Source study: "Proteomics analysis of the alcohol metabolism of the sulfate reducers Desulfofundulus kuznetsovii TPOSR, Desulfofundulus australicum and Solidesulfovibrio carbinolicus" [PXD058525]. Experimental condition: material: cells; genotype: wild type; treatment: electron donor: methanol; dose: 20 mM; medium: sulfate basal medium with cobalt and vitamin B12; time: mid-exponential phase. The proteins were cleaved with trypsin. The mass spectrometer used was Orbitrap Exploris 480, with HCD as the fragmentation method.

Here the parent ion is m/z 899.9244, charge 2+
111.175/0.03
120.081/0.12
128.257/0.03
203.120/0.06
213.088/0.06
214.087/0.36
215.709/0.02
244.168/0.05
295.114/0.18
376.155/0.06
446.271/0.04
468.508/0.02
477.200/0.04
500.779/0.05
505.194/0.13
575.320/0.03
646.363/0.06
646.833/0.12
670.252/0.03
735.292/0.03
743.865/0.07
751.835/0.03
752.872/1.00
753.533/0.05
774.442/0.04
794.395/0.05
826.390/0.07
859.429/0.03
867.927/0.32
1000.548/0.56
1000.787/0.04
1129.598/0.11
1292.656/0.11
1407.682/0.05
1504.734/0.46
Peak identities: imm(F) at 120.081; internal PD at 213.088; b2 at 295.114; internal PDY at 376.155; y4 at 446.271; y9²⁺ at 500.779; internal PDYE at 505.194; y5 at 575.320; y6 at 646.363; y11²⁺ at 646.833; b5 at 670.252; y13-H2O²⁺ at 743.865; y13²⁺ at 752.872; y7 at 774.442; y14-CH4SO²⁺ at 794.395; y14²⁺ at 826.390; precursor-CH4SO²⁺ at 867.927; y9 at 1000.548; y10 at 1129.598; y11 at 1292.656; y12 at 1407.682; y13 at 1504.734
Putative peptide: FM[Oxidation]PDYEPEKAELASR
Estimated confidence: 99%
Modified residues: oxidation on M2; Error: +5.5 ppm; Bonds covered: 10 of 14; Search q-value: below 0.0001; Source protein: succinate dehydrogenase (C3Y92_04765, A0A4P6HHJ3); Location: 287-301; Order taken from the database: P7-E8, L12-R15